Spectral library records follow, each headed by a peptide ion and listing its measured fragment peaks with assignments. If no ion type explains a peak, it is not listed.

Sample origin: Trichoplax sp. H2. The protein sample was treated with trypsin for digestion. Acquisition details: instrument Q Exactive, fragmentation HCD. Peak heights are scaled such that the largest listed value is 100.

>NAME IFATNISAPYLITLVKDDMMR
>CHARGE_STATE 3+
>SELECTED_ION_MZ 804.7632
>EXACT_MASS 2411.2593
  m/z (Th)  INTENSITY Annotation
================================
   173.091          7 AT internal
   173.128          7 IS-28 internal
   175.118         17         y1
   183.112         11 IS-18 internal
   191.117          7 FA-28 internal
   199.180          3 LI-28 internal
   200.138         21 NI-28 internal
   201.122          8 IS internal
   215.138          3 IT internal
   216.097         21 TN internal
   219.112          9 FA internal
   227.174          3 LI internal
   228.134         15 NI internal
   233.130         11 PY-28 internal
   233.164        100         a2
   261.123         15 PY internal
   261.159         76         b2
   269.124         10 ATN-18 internal
   287.134         14 ATN internal
   302.148          6 FAT-18 internal
   311.171          2 TNI-18 internal
   320.161          6 FAT internal
   329.181          7 TNI internal
   332.160          3 APY internal
   332.195         24         b3
   374.207         24 PYL internal
   400.218          9 ATNI internal
   415.233          8      b4-18
   433.243          3         b4
   434.201          7 FATN internal
   437.198         19         y3
   445.243          3 APYL internal
   519.291         10         a5
   529.276          3      b5-18
   530.258         12      b5-17
   547.287         13         b5
   552.224         17         y4
   554.776          7     y9(2+)
   588.336          3 PYLIT internal
   611.319          3    y10(2+)
   643.346          3      b6-17
   660.369          4         b6
   667.249         19         y5
   667.859          8    y11(2+)
   749.383          3    y12(2+)
   795.346         25         y6
   797.916         64    y13(2+)
   833.435         22    y14(2+)
   876.953         71    y15(2+)
   894.412         32         y7
   933.493         17    y16(2+)
   990.508          7    y17(2+)
  1007.492         16         y8
  1041.036          8    y18(2+)
  1076.556          7    y19(2+)
  1108.541         44         y9
  1221.625         27        y10
  1334.724         11        y11
  1497.767          6        y12
  1594.823         50        y13
  1665.848          3        y14
  1752.900         14        y15
//
Conf.: 99%

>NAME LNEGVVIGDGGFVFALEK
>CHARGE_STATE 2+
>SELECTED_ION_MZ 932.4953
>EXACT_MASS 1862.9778
  m/z (Th)  INTENSITY Annotation
================================
   129.101         21      y1-18
   147.112         24         y1
   211.106         16      b2-17
   228.134         59         b2
   258.144         15      y2-18
   286.137         14 EGV internal
   301.115         23 NEG internal
   343.161         11 IGDG internal
   397.170         46      b4-17
   400.181         43 NEGV internal
   414.197         20         b4
   460.275         14         y4
   485.272         19         a5
   495.252         15      b5-18
   496.235         24      b5-17
   513.263         16         b5
   595.302         20      b6-17
   607.342         13         y5
   950.490         12      y9-17
   967.521         46         y9
  1139.567        100        y11
  1252.651         47        y12
  1253.647         63 y12 isotope
//
Conf.: 99%